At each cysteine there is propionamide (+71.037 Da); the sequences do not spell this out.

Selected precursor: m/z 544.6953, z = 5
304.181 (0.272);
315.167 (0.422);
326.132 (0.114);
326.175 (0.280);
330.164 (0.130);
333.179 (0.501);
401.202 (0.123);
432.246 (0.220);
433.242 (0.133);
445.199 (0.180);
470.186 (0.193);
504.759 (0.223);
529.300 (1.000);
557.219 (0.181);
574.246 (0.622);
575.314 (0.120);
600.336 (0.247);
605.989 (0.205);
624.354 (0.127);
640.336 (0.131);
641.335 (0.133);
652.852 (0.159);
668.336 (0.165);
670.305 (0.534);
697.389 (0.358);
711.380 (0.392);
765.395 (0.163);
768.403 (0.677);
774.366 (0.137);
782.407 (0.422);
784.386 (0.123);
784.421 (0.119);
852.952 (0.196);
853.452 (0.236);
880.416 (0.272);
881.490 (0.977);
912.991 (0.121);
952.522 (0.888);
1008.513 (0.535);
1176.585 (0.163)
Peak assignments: 333.179 (y3 +EGK), 432.246 (y4 +V), 529.300 (y5 +P), 600.336 (y6 +A), 697.389 (y7 +P), 852.952 (y16++), 574.246 (b5), 774.366 (b7 +IS), 315.167 (y3-H2O), 652.852 (y12-H2O++), 557.219 (b5-NH3), 670.305 (b6-NH3), 326.175 (internal PVE), 330.164 (internal TDI), 668.336 (internal PEGVRE), 853.452 (y16++ iso1)
Ranking:
#1 NKDTDISIKPEGVREPDKPAPVEGK (90%)
Calculated monoisotopic mass: 2718.4188 Da
Error: +7.8 ppm
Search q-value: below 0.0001
From protein: Reticulon-1 (RTN1, Q16799)
Species: Homo sapiens
Measured neutral mass: 2718.440 Da
Residues whose order the peaks leave open: N1-D5, I6-S7, I8-K9, P10-K18, E23-K25

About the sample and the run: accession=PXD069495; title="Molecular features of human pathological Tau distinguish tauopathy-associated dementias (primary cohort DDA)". The sample originates from Homo sapiens. Conditions of this sample: material: cerebral cortex; clinical group: chronic traumatic encephalopathy; extract: sarkosyl-insoluble fraction. The digestion used trypsin. Note that the instrument was timsTOF Pro.